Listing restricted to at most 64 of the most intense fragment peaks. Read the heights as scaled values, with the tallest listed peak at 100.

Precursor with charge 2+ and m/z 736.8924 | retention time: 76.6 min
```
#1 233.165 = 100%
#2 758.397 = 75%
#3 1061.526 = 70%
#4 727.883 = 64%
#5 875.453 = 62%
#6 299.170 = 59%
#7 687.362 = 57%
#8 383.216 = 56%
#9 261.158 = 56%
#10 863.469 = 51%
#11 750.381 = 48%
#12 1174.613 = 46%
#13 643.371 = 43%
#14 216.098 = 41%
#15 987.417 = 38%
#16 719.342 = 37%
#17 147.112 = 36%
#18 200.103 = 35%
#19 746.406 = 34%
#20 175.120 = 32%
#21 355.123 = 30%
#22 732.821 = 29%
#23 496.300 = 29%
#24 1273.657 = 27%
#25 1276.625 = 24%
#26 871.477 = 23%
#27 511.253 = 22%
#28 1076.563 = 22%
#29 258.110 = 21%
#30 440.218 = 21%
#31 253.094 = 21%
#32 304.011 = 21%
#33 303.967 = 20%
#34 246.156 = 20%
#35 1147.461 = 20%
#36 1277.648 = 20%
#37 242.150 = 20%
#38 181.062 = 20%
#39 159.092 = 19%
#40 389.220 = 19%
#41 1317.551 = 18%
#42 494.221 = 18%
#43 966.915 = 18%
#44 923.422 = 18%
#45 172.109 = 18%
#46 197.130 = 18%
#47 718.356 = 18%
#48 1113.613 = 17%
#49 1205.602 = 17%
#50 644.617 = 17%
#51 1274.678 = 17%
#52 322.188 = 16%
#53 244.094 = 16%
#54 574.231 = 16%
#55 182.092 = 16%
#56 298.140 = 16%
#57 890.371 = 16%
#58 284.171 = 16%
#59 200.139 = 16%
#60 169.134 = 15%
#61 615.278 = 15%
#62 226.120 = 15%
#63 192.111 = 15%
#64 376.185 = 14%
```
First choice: QAVLWEIQDATAK
Est. probability: 0.99
Precursor neutral mass: 1471.770 Da | Order not shown by the fragments: Q1-A2, I7-A12
Assignments: 147.112 is y1; 159.092 is immonium W; 172.109 is a2; 182.092 is b2-H2O; 200.103 is b2; 200.139 is y2-H2O; 299.170 is b3; 727.883 is precursor-H2O(2+); 746.406 is y7; 875.453 is y8; 1061.526 is y9; 1174.613 is y10; 1273.657 is y11
Likely interfering peptide: FIQENIFGIC[Carbamidomethyl]PHM[Oxidation]TEDNK, 3+, precursor 737.00. Ions: 261.158 is b2; 376.185 is y3; 389.220 is b3; 890.371 is y7; 987.417 is y8; 1317.551 is y11

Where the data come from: Species sampled: Bos taurus. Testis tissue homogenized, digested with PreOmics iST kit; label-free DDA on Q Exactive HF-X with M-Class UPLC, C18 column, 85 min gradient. Experimental condition: material: testes parenchyma. The enzyme used for digestion was trypsin. Fragmentation used: HCD.